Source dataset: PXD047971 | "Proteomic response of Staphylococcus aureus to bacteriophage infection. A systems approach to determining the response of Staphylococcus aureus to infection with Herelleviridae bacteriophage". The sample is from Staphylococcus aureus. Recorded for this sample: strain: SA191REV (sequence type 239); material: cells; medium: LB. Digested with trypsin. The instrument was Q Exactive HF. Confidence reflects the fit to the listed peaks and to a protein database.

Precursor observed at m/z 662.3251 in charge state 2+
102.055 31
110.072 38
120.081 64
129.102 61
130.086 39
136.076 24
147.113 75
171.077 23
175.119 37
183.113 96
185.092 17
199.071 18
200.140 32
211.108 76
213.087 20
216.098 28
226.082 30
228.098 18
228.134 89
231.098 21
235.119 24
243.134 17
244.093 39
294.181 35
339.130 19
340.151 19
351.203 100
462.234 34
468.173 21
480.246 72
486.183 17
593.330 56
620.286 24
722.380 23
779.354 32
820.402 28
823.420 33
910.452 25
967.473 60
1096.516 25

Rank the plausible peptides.
LNEGSTEIEGFK [near certain]

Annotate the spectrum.
147.113: y1 +K; 294.181: y2 +F; 351.203: y3 +G; 480.246: y4 +E; 593.330: y5 +I; 823.420: y7 +TE; 910.452: y8 +S; 967.473: y9 +G; 1096.516: y10 +E; 228.134: b2 +LN; 129.102: y1-H2O; 130.086: y1-NH3; 462.234: y4-H2O; 211.108: b2-NH3; 340.151: b3-NH3; 200.140: a2; 213.087: int. TE-H2O; 216.098: int. NE-CO; 226.082: int. NE-H2O; 231.098: int. TE; 243.134: int. EI; 244.093: int. NE; 102.055: immonium E; 120.081: immonium F

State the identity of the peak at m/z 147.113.
m/z 147.113 is due to y1, that is, the last residue (K), charge 1+.

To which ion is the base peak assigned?
The ion at m/z 351.203 is y3, corresponding to the last 3 residues (GFK), charge 1+.

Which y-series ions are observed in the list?
y1, y2, y3, y4, y5, y7, y8, y9 and y10.